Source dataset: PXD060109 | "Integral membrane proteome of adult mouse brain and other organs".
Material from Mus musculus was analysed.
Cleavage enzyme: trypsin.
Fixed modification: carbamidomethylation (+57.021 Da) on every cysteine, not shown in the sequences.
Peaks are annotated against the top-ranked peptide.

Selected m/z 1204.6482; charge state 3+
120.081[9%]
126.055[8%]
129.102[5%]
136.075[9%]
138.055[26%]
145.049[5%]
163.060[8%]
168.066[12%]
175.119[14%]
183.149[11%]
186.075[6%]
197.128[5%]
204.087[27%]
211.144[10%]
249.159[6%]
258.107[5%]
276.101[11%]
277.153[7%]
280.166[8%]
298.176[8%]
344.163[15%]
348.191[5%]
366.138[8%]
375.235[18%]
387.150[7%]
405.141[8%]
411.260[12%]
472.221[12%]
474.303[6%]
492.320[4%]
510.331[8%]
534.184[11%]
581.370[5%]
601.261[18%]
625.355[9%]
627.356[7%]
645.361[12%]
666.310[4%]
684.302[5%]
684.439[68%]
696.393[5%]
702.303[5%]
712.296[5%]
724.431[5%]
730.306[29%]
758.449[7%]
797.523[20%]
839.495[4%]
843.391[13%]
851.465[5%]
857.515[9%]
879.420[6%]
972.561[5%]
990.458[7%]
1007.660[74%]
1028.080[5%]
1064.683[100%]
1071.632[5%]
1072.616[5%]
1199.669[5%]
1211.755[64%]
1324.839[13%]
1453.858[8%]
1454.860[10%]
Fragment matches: 175.12 = y(1) +R | 375.24 = y(3) +TV | 474.30 = y(4) +V | 684.44 = y(6) +PL | 797.52 = y(7) +L | 1007.66 = y(9) +PI | 1064.68 = y(10) +G | 1211.76 = y(11) +F | 1324.84 = y(12) +I | 277.15 = b(2) +YI | 348.19 = b(3) +A | 645.36 = b(6) +PTV | 758.45 = b(7) +L | 857.52 = b(8) +V | 1199.67 = b(11) +DVQ | 627.36 = b(6)-H2O | 839.50 = b(8)-H2O | 249.16 = a(2) | 183.15 = int. PI-CO | 197.13 = int. PV | 211.14 = int. PI | 258.11 = int. QE | 276.10 = int. M(+15.99)Q | 280.17 = int. PTV-H2O | 298.18 = int. PTV | 344.16 = int. PVM(+15.99) | 387.15 = int. QEE | 405.14 = int. M(+15.99)QE | 411.26 = int. PTVL | 472.22 = int. PVM(+15.99)Q | 510.33 = int. PTVLV | 534.18 = int. M(+15.99)QEE | 601.26 = int. PVM(+15.99)QE | 625.36 = int. PTVLVD | 730.31 = int. PVM(+15.99)QEE | 120.08 = imm(F) | 136.08 = imm(Y)
Hits:
1. YIAPTVLVDVQETEPVM(+15.99)QEEIFGPILPLVTVR (0.99)
Modifications: oxidation on M17 | Elemental formula: C166H267N37O50S | Theoretical neutral mass: 3610.9208 Da | Mass error: +0.5 ppm | Share of listed intensity explained: 75% | Neutral mass: 3610.923 Da